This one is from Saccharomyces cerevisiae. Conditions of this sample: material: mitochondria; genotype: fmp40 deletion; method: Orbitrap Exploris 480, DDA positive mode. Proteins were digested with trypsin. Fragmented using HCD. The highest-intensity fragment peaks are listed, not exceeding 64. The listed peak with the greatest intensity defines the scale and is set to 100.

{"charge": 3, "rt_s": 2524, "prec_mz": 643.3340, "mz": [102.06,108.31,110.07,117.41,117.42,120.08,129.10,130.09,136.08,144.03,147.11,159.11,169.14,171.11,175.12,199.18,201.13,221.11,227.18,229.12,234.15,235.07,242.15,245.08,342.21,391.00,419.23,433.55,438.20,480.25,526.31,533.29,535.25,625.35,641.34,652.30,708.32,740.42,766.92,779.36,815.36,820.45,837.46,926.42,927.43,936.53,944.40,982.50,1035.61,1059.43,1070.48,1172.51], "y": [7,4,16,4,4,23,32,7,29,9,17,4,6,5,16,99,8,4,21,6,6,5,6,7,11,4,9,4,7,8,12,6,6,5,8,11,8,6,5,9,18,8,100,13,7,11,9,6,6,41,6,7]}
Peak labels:
| m/z | ion |
|---|---|
| 175.12 | y1 |
| 526.31 | y4 |
| 641.34 | y5 |
| 740.42 | y6 |
| 837.46 | y7 |
| 419.23 | y7++ |
| 936.53 | y8 |
| 1035.61 | y9 |
| 227.18 | b2 |
| 342.21 | b3 |
| 820.45 | y7-NH3 |
| 199.18 | a2 |
| 201.13 | int LD-CO |
| 229.12 | int LD |
| 235.07 | int SM(ox) |
| 110.07 | imm. H |
Putative peptide: LLDTDTSM(ox)VVPVDTHIR
Assignment confidence: very high
Not ruled out: none
Modified residues: oxidation on M8 | Elemental formula: C82H138N22O29S | Calculated mass: 1926.9721 Da | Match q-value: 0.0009 | Protein match: Cytochrome c oxidase subunit 2 (COX2, P00410) | Taxon: Saccharomyces cerevisiae | Neutral mass: 1926.980 Da | Stretches of unproven order: T4-M8, T14-I16